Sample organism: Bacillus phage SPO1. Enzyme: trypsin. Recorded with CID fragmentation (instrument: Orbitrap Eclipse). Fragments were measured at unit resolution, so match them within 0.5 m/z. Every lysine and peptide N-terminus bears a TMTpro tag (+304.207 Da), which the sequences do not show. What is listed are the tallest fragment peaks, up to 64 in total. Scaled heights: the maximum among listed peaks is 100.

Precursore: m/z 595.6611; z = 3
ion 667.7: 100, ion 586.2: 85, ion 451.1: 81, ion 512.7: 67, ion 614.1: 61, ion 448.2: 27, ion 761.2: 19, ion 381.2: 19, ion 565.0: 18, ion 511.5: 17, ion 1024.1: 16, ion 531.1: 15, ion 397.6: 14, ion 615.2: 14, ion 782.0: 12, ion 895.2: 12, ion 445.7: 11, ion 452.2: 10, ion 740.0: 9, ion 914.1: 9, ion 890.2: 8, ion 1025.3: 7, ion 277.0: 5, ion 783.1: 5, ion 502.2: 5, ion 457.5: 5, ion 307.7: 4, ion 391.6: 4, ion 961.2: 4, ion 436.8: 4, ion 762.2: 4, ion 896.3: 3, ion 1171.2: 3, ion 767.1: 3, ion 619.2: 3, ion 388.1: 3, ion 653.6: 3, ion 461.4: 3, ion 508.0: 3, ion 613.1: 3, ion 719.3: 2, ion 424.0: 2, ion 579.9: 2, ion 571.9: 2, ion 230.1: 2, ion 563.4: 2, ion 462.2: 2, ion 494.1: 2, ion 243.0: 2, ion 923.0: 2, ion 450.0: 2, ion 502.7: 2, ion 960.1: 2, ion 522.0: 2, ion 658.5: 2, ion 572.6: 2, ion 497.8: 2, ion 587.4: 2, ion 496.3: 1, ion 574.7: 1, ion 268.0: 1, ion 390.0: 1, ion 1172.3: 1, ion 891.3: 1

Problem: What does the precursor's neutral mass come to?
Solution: It is 1783.961 Da, since (m/z − 1.00728) × 3 gives that value.

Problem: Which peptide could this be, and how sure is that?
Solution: QDAYIEFYK
Conf.: very strong

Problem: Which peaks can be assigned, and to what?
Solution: 307.7 y2^2, 381.2 y3^2, 391.6 b4^2, 445.7 y4^2, 448.2 b5^2, 451.1 y1, 452.2 y1 M+1, 502.2 y5^2, 512.7 b6^2, 531.1 b2-NH3, 586.2 b7^2, 614.1 y2, 615.2 y2 M+1, 667.7 b8^2, 761.2 y3, 762.2 y3 M+1, 782.0 b4, 783.1 b4 M+1, 890.2 y4, 891.3 y4 M+1, 895.2 b5, 896.3 b5 M+1

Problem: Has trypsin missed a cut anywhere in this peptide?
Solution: None present.

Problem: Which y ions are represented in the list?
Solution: y1, y2, y3, y4 and y5.

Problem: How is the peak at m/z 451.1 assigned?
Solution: The ion y1 gives the peak at m/z 451.1; it corresponds to the last residue (K), charge 1+.